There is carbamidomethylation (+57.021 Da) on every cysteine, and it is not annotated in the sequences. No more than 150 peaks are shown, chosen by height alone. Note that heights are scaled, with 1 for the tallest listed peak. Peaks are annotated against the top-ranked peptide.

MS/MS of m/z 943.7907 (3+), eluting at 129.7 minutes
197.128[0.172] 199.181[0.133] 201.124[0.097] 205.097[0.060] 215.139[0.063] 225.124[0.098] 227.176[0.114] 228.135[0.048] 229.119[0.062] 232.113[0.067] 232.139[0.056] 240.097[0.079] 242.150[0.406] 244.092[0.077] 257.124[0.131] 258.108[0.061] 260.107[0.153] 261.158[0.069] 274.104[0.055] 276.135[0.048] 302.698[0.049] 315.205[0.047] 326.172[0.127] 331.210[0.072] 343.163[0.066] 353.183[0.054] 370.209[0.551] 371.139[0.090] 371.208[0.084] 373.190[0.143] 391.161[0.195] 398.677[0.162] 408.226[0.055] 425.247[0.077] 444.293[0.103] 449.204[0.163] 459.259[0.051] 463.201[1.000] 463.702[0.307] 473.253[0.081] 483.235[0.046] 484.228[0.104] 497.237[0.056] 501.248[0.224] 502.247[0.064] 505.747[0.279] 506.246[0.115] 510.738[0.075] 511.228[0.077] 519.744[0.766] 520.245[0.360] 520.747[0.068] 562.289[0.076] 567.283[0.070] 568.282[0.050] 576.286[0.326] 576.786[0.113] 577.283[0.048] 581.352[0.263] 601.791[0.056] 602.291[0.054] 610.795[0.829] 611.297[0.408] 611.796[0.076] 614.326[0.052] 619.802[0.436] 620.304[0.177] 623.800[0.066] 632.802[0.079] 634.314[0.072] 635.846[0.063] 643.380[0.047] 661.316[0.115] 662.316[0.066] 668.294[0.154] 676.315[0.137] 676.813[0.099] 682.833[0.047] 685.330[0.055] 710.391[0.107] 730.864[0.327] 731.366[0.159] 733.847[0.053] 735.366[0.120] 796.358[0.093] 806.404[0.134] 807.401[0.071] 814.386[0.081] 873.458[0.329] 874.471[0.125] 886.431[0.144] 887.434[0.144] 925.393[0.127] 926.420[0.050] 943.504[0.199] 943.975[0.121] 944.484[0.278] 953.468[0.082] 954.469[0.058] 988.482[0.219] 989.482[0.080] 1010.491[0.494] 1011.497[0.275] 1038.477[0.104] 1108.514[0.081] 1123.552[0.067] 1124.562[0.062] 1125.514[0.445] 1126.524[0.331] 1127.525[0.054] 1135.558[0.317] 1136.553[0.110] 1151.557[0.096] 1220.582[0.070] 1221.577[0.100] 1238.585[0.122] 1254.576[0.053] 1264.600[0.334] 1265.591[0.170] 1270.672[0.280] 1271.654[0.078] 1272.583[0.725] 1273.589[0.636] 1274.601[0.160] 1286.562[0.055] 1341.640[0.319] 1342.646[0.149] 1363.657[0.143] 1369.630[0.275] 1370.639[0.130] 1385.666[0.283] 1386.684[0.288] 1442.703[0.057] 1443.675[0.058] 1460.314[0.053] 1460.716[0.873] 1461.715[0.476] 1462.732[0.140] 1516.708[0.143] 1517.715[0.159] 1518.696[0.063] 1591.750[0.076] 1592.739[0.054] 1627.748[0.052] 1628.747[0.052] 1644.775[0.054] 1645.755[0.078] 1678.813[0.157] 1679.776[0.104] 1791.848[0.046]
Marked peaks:
y4	444.29
y5 +H	581.35
y6 +E	710.39
y7 +Y	873.46
y8 +D	988.48
y9 +F	1135.56
y10 +E	1264.60
y10++	632.80
y11 +V	1363.66
y12 +P	1460.72
y12++	730.86
y13 +M	1591.75
y14 +S	1678.81
y15 +L	1791.85
b5	668.29
b6 +Q	796.36
b6++	398.68
b7 +E	925.39
b7++	463.20
b8 +L	1038.48
b8++	519.74
b9 +L	1151.56
b9++	576.29
b10 +S	1238.59
b10++	619.80
b11 +M	1369.63
b11++	685.33
b12++ +P	733.85
y10-H2O++	623.80
y12-H2O	1442.70
y12-NH3	1443.68
y15-H2O++	887.43
b8-H2O++	510.74
b8-NH3++	511.23
b9-H2O++	567.28
b10-H2O	1220.58
b10-NH3	1221.58
b10-H2O++	610.80
b11-H2O++	676.32
a8	1010.49
a11	1341.64
internal PV	197.13
internal LL-CO	199.18
internal LS	201.12
internal LL	227.18
internal VE	229.12
internal QE-H2O	240.10
internal QE	258.11
internal PVE	326.17
b7++ 13C	463.70
b8++ 13C	520.25
b8++ 13C2	520.75
b9++ 13C	576.79
b9++ 13C2	577.28
b10-H2O++ 13C	611.30
b10-H2O++ 13C2	611.80
b10++ 13C	620.30
b11-H2O++ 13C	676.81
y12++ 13C	731.37
y8 13C	989.48
a8 13C	1011.50
y9 13C	1136.55
a11 13C	1342.65
b11 13C	1370.64
y12 13C	1461.72
Putative peptide: MNREHQELLSMPVEFDYEHGLVR
Match confidence: confident
Close rivals: none
Modified residues: none
Chemical formula: C123H189N35O38S2
Monoisotopic mass: 2828.3374 Da
Precursor error: +4.5 ppm
Intensity explained: 55%
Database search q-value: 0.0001
Protein match: Vitellogenin-6 (vit-6, P18948)
Organism: Caenorhabditis elegans

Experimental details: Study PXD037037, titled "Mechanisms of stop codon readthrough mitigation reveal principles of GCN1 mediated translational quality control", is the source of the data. Species in the dataset: Caenorhabditis elegans and Homo sapiens. Cleaved with trypsin. The fragmentation method was HCD, and the measurements were made on Q Exactive HF.